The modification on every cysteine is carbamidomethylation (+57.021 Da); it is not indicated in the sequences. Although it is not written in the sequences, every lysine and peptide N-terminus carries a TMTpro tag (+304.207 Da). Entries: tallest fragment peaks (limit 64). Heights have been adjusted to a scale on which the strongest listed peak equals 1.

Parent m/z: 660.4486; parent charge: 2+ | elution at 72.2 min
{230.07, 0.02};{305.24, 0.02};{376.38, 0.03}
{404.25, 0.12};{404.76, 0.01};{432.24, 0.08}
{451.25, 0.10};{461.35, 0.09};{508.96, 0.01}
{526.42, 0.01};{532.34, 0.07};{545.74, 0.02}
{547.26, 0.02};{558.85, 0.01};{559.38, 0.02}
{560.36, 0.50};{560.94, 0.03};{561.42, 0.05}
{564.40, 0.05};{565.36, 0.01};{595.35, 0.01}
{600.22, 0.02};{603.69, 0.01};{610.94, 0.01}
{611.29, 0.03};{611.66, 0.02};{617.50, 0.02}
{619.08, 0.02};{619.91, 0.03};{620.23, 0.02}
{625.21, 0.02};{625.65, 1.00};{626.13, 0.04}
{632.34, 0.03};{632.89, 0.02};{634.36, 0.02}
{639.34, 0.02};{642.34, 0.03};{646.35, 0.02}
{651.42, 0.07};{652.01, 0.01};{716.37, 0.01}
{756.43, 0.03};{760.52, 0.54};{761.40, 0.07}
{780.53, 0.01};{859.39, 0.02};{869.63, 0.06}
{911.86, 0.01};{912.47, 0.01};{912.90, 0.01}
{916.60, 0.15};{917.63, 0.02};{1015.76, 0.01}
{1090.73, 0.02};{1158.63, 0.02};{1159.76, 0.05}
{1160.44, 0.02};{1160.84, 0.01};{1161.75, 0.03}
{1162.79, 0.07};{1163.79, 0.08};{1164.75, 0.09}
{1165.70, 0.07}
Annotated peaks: y1 +K (451.25); y2 +L (564.40); y4 +PV (760.52); y6 +GV (916.60); b1 +V (404.25); b2 +G (461.35); b3 +V (560.36); b5 +PV (756.43); b6 +L (869.63); a1 (376.38); a3 (532.34); precursor-18^2+ (651.42); y2 M+1 (565.36); y4 M+1 (761.40); y6 M+1 (917.63)
Best match: VGVPVLK
Conf.: 0.99
Formula: C50[13C]14H112N10[15N]4O14
Precursor error: -0.5 ppm
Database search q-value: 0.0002
Order taken from the database: P4-V5

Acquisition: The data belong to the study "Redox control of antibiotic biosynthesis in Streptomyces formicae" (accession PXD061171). Material from Streptomyces formicae was analysed. Cleavage enzyme: trypsin. Acquisition details: instrument Orbitrap Eclipse, fragmentation CID. MS2 resolution: low (0.5 m/z tolerance).